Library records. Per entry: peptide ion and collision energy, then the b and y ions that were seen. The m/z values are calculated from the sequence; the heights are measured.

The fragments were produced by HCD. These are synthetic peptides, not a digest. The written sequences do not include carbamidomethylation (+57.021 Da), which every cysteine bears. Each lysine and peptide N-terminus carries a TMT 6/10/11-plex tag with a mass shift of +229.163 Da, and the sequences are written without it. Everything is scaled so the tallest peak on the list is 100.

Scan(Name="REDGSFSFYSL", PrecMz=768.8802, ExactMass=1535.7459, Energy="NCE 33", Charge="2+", moz=[132.102,219.134,382.197,386.271,387.701,461.235,504.751,515.314,578.285,630.341,659.817,687.362,703.333,774.394,907.420,921.463,1008.495,1155.563,1318.627,1405.659], int=[8,37,7,3,3,8,50,2,100,27,91,1,60,3,1,6,16,30,10,1], ion=["y1","y2","y3","b1","b5²⁺","b6²⁺","b7²⁺","b2","b8²⁺","b3","b9²⁺","b4","b10²⁺","b5","y8","b6","b7","b8","b9","b10"])

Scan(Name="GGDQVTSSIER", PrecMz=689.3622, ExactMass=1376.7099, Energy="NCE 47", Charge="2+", moz=[175.119,287.192,304.162,344.213,417.246,459.240,460.246,504.278,587.299,591.310,686.367,692.357,787.415,791.426,874.447,919.484,961.479], int=[100,11,10,8,6,83,11,7,67,5,18,4,5,3,4,10,3], ion=["y1","b1","y2","b2","y3","b3","y8²⁺","y4","b4","y5","b5","y6","b6","y7","b7","y8","b8"])

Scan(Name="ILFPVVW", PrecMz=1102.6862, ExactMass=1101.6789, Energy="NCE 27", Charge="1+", moz=[343.254,456.338,500.287,603.407,647.355,700.460,799.528,898.596], int=[36,66,13,100,8,4,21,18], ion=["b1","b2","y4","b3","y5","b4","b5","b6"])

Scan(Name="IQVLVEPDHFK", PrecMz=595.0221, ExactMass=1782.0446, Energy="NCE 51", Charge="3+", moz=[330.705,343.254,376.276,471.313,523.344,570.381,660.403,683.465,775.430,782.534,872.483], int=[3,38,27,100,33,52,5,20,1,3,1], ion=["y3²⁺","b1","y1","b2","y2","b3","y3","b4","y4","b5","y5"])

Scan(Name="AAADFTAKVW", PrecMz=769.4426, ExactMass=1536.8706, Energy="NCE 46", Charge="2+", moz=[205.097,301.207,372.244,443.282,558.308,617.863,661.423,705.377,732.461,806.425,833.508,877.462,980.577], int=[2,47,37,18,100,3,5,20,4,17,2,9,2], ion=["y1","b1","b2","b3","b4","b8²⁺","y3","b5","y4","b6","y5","b7","y6"])